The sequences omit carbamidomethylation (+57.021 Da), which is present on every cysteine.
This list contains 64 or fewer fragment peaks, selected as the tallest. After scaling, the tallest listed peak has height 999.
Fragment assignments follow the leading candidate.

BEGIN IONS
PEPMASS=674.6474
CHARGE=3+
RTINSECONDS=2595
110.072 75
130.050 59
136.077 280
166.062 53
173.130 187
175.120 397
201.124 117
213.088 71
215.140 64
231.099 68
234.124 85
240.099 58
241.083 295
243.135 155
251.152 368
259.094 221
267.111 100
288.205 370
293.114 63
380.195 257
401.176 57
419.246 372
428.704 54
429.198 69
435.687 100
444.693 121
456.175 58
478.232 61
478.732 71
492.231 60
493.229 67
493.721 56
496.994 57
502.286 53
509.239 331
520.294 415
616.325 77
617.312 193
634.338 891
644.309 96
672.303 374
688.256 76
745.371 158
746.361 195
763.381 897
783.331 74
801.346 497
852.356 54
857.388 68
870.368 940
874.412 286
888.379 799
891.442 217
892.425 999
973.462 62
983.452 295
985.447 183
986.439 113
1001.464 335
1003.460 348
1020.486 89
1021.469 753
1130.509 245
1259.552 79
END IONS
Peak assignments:
imm H 110.072
imm Y 136.077
int(SL-CO) 173.130
y1 175.120
int(SL) 201.124
int(LE-CO) 215.140
int(EE-CO) 231.099
int(EE-H2O) 241.083
int(LE) 243.135
b2 251.152
int(EE) 259.094
int(HE) 267.111
y2 288.205
int(EY) 293.114
b3 380.195
b6++ 401.176
y3 419.246
b7-H2O++ 435.687
b7++ 444.693
b8-H2O++ 492.231
int(YESL) 493.229
y4-H2O 502.286
b4 509.239
y4 520.294
y5-H2O 616.325
y5-NH3 617.312
y5 634.338
a5 644.309
b5 672.303
y6-H2O 745.371
y6-NH3 746.361
y6 763.381
b6-H2O 783.331
b6 801.346
b7-H2O 870.368
y7-H2O 874.412
b7 888.379
y7 892.425
a8 973.462
b8-H2O 983.452
b8 1001.464
y8-H2O 1003.460
y8 1021.469
b9 1130.509
b10 1259.552
Sequence: LHEEYESLEQ(deam)ENTMLR 99%
Intensity explained: 89%
Backbone bonds with an ion: 14 of 15
Source protein: Basic leucine zipper transcriptional factor ATF-like 3 (BATF3, Q9NR55)
Protein positions: 63-78
Precursor neutral mass: 2020.920 Da
Stretches of unproven order: L1-H2

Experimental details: Species sampled: Homo sapiens. Digestion was done with trypsin. These are HCD spectra.